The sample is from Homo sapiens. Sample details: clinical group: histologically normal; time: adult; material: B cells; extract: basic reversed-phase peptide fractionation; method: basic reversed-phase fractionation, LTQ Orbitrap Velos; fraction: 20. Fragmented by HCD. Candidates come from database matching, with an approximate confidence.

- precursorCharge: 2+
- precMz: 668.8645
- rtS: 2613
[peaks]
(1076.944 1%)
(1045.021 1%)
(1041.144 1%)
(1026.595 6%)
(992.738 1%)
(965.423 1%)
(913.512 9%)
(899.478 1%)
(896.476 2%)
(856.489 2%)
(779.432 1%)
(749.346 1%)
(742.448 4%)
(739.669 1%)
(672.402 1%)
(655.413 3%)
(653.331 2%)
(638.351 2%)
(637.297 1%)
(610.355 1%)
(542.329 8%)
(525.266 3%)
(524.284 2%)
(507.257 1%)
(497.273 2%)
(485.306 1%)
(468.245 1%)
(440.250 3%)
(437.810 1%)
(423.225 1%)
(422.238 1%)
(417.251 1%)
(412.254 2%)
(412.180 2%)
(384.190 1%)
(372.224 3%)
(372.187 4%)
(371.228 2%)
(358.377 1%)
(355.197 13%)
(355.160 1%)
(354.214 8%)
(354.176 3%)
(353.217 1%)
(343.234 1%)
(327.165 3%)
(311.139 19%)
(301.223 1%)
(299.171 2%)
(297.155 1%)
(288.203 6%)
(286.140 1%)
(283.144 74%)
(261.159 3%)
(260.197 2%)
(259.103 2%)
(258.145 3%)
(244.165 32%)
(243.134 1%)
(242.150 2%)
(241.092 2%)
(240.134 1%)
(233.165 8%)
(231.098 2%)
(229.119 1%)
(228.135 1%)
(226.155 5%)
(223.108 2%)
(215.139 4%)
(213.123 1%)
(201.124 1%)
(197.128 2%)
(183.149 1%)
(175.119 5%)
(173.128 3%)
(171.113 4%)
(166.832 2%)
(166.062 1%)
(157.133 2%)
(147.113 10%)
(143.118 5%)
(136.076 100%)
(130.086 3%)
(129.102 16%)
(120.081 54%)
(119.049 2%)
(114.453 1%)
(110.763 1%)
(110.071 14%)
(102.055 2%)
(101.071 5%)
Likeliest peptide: YFLGNSLGLQPK
Probability: 99%
Mods: none
Chemical formula: C63H97N15O17
Cleavages seen: 10 of 11
From protein: Kynureninase (KYNU, Q16719)
Precursor neutral mass: 1335.714 Da
Order taken from the database: Y1-F2
Assignments: [(147.113, "y_1 +K"), (244.165, "y_2 +P"), (372.224, "y_3 +Q"), (485.306, "y_4 +L"), (542.329, "y_5 +G"), (655.413, "y_6 +L"), (742.448, "y_7 +S"), (856.489, "y_8 +N"), (913.512, "y_9 +G"), (1026.595, "y_10 +L"), (311.139, "b_2 +YF"), (129.102, "y_1-H2O"), (130.086, "y_1-NH3"), (226.155, "y_2-H2O"), (354.214, "y_3-H2O"), (355.197, "y_3-NH3"), (896.476, "y_9-NH3"), (283.144, "a_2"), (143.118, "internal-LG-CO"), (171.113, "internal-LG"), (173.128, "internal-SL-CO"), (201.124, "internal-SL"), (233.165, "internal-FL-CO"), (240.134, "internal-SLG-H2O"), (241.092, "internal-GNS-H2O"), (242.150, "internal-LQ"), (258.145, "internal-SLG"), (259.103, "internal-GNS"), (261.159, "internal-FL"), (299.171, "internal-GLQ"), (371.228, "internal-SLGL"), (372.187, "internal-LGNS"), (412.254, "internal-LGLQ"), (101.071, "immonium Q"), (120.081, "immonium F"), (136.076, "immonium Y")]